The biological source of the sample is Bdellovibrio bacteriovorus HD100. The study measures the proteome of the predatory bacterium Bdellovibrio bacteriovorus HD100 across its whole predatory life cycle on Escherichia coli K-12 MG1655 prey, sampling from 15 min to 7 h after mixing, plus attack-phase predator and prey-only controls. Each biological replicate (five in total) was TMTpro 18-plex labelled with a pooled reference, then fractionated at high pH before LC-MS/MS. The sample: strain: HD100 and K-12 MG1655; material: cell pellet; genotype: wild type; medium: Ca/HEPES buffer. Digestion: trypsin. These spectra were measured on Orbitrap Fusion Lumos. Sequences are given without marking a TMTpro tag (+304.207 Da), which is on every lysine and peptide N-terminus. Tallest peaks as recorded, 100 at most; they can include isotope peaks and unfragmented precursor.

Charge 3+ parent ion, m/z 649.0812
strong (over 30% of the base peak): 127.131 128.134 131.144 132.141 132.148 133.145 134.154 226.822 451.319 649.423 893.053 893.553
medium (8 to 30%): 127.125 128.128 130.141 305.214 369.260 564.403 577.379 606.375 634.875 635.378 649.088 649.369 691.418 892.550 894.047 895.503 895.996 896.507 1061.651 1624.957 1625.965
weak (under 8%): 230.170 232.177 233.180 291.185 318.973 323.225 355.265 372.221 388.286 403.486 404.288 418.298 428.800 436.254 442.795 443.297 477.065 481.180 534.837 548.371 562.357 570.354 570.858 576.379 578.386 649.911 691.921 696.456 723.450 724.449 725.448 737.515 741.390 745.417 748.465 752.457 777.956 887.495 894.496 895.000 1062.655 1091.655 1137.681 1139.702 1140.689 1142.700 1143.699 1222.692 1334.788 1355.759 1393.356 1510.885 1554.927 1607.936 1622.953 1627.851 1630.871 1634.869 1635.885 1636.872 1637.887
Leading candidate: KFPSAELIK
Posterior probability: 99%
Mods: only the fixed ones
Elemental formula: C73[13C]21H156N14[15N]6O22
Theoretical neutral mass: 1944.2230 Da
Matched intensity: 50%
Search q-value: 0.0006
Neutral mass: 1944.222 Da
Matched peaks: 451.319 = y1 +K | 564.403 = y2 +I | 1061.651 = y7 | 737.515 = b1 +K | 369.260 = b1^2 | 442.795 = b2^2 +F | 534.837 = b4^2 +PS | 1139.702 = b5 +A | 570.354 = b5^2 | 634.875 = b6^2 +E | 691.418 = b7^2 +L | 305.214 = whole tag | 127.125 = tag reporter | 127.131 = tag reporter | 128.128 = tag reporter | 128.134 = tag reporter | 130.141 = tag reporter | 131.144 = tag reporter | 132.141 = tag reporter | 132.148 = tag reporter | 133.145 = tag reporter | 134.154 = tag reporter | 443.297 = b2^2 M+1 | 570.858 = b5^2 M+1 | 635.378 = b6^2 M+1 | 691.921 = b7^2 M+1 | 1062.655 = y7 M+1